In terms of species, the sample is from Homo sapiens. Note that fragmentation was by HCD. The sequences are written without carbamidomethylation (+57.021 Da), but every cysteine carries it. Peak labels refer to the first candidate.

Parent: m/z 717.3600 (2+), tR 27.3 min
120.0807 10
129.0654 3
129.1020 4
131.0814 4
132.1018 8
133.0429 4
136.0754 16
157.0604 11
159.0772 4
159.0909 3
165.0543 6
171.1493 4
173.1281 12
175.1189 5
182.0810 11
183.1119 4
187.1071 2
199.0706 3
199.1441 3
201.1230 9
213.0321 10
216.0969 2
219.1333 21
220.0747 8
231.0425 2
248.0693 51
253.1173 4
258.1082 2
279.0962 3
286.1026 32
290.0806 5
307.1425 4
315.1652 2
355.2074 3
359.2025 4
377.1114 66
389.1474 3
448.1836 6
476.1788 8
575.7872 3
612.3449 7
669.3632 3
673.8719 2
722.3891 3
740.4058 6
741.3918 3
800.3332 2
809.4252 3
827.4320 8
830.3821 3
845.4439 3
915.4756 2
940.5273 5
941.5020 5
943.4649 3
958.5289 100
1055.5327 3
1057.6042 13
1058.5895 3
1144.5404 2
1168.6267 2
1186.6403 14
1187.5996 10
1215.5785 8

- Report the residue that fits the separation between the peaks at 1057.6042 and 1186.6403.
  That is a gap of 129.0361, so it matches glutamate (E) (residue mass 129.0426).

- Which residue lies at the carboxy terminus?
  Leucine or isoleucine, i.e. L/I.

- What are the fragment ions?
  {"132.1018": "y1", "219.1333": "y2", "958.5289": "y9", "1057.6042": "y10", "1186.6403": "y11", "248.0693": "b2", "377.1114": "b3", "476.1788": "b4", "830.3821": "b7", "943.4649": "b8", "1144.5404": "b10", "1215.5785": "b11", "201.1230": "y2-H2O", "940.5273": "y9-H2O", "941.5020": "y9-NH3", "1168.6267": "y11-H2O", "220.0747": "a2", "448.1836": "a4", "915.4756": "a8", "131.0814": "internal SA-CO", "159.0772": "internal SA", "290.0806": "internal CE", "315.1652": "internal LNS", "355.2074": "internal PTR", "389.1474": "internal CEV", "669.3632": "internal PTRLNS", "133.0429": "C(cam) immonium"}

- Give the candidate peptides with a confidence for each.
  * SCEVPTRLNSASL: 0.99

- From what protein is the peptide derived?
  Complement decay-accelerating factor (CD55, P08174), residues 97 to 109.

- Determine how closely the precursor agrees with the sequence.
  The error is +5.2 ppm relative to the theoretical m/z of 717.3563.

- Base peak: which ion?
  The identity of the m/z 958.5289 peak is y9: the last 9 residues (PTRLNSASL), charge 1+.